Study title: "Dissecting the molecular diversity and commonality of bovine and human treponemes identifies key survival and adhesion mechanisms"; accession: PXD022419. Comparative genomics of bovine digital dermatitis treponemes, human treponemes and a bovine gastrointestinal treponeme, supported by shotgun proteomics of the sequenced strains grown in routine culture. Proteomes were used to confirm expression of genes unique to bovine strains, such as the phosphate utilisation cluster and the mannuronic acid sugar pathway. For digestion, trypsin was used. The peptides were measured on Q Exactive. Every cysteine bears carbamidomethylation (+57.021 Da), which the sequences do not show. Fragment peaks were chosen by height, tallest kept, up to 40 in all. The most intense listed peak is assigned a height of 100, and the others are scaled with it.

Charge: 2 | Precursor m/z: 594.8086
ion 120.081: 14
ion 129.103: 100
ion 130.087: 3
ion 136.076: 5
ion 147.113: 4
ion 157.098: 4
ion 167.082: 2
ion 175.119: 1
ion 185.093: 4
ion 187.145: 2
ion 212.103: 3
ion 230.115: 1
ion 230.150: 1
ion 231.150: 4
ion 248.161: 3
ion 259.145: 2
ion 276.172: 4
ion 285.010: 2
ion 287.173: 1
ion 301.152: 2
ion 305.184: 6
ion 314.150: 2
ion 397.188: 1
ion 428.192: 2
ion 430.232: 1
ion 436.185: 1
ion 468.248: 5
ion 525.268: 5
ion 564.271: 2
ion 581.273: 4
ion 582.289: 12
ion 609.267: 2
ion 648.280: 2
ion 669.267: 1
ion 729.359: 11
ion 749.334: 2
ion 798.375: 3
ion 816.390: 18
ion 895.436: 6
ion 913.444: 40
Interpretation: FKPSFGGYGTK (99%)
Calculated monoisotopic mass: 1187.5975 Da
Precursor mass error: +4.3 ppm
Cleavages seen: 9 of 10
Protein match: Major surface protein (HMPREF9195_00983, A0AA87NTL4)
Residues: 157-167
Order not shown by the fragments: F1-K2
Assigned peaks: 147.113 -> y1 | 248.161 -> y2 | 305.184 -> y3 | 468.248 -> y4 | 525.268 -> y5 | 582.289 -> y6 | 729.359 -> y7 | 816.390 -> y8 | 913.444 -> y9 | 276.172 -> b2 | 129.103 -> y1-H2O | 130.087 -> y1-NH3 | 230.150 -> y2-H2O | 287.173 -> y3-H2O | 798.375 -> y8-H2O | 895.436 -> y9-H2O | 259.145 -> b2-NH3 | 157.098 -> PS-CO internal | 167.082 -> PS-H2O internal | 185.093 -> PS internal | 609.267 -> PSFGGY internal | 120.081 -> imm(F) | 136.076 -> imm(Y)